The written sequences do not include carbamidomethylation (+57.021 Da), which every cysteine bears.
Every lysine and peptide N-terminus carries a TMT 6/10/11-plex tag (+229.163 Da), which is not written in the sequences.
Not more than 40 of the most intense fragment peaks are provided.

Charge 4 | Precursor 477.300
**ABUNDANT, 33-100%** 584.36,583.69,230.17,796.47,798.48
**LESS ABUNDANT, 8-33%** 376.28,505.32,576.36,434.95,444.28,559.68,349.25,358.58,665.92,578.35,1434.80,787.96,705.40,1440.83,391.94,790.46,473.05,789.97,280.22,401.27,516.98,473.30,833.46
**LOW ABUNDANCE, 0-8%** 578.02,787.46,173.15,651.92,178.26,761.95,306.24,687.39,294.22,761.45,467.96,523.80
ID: KKEQEAEK
Estimated probability: 0.99
Next best: n/a
Mods: only the fixed ones
Calculated monoisotopic mass: 1905.1707 Da
Explained intensity: 34%
Bond coverage: 6 of 7
Observed mass: 1905.171 Da
Order not shown by the fragments: K2-E3
Annotated peaks:
230.17	cleaved tag
294.22	b1^2
358.58	b3^3
376.28	y1
401.27	b4^3
444.28	b5^3
467.96	b6^3
473.05	parent-NH3^4
473.30	parent-NH3^4 M+1
505.32	y2
576.36	y3
665.92	b5^2
687.39	y4-H2O
705.40	y4
833.46	y5

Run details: This sample is of Cricetulus griseus origin. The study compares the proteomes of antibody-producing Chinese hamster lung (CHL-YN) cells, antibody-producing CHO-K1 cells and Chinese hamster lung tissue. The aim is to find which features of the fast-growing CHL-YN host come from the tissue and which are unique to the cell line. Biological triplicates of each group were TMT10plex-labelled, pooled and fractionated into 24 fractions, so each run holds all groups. Sample details: tmt channels: CHO-K1-IgG cells, CHL-YN-IgG cells, lung tissue (triplicates); fraction: 12. The digesting enzyme was trypsin. Instrument: Orbitrap Fusion Lumos (fragmentation by HCD).